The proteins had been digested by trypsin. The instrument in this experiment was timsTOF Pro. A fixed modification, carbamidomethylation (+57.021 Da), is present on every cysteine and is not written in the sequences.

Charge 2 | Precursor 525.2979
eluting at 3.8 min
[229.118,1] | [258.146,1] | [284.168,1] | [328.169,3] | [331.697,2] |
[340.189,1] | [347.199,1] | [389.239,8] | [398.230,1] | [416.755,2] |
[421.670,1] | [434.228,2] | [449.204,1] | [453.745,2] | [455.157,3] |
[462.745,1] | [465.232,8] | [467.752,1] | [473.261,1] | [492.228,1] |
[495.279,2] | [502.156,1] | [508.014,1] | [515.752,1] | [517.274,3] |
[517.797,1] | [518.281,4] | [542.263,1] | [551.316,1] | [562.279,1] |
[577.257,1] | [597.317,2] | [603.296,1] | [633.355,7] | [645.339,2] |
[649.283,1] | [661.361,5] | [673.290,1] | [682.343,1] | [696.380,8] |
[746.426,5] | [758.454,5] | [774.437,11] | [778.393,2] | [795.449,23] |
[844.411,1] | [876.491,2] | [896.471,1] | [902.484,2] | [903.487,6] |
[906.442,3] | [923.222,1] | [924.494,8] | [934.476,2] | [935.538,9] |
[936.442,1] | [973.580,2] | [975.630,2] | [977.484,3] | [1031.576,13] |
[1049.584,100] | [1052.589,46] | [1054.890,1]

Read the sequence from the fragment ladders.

Neutral precursor mass: 1048.581 Da, from m/z 525.2979 at charge 2+.

b ions: N-terminus first, starting mass one proton (1.007):
b(n) 328.169: +327.162 = residues not identified by this step
b(n) 465.232: +137.063 = H
b(n) 562.279: +97.047 = P
b(n) 661.361: +99.082 = V
b(n) 774.437: +113.076 = L/I
b(n) 903.487: +129.050 = E
Gap from the last b ion to MH+ - H2O: 128.09 = K

Result: [327.162]HPVLEK, incomplete where a mass is shown. L is written for L/I.

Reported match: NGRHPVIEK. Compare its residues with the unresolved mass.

- NGR: calculated 327.166, observed 327.162
Whole peptide: calculated 1048.578 Da, measured 1048.581.

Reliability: firm, 99%
What each peak is: 389.239 y3 | 935.538 y8 | 328.169 b3 | 465.232 b4 | 562.279 b5 | 661.361 b6 | 774.437 b7 | 903.487 b8 | 258.146 y2-H2O | 633.355 a6 | 1049.584 precursor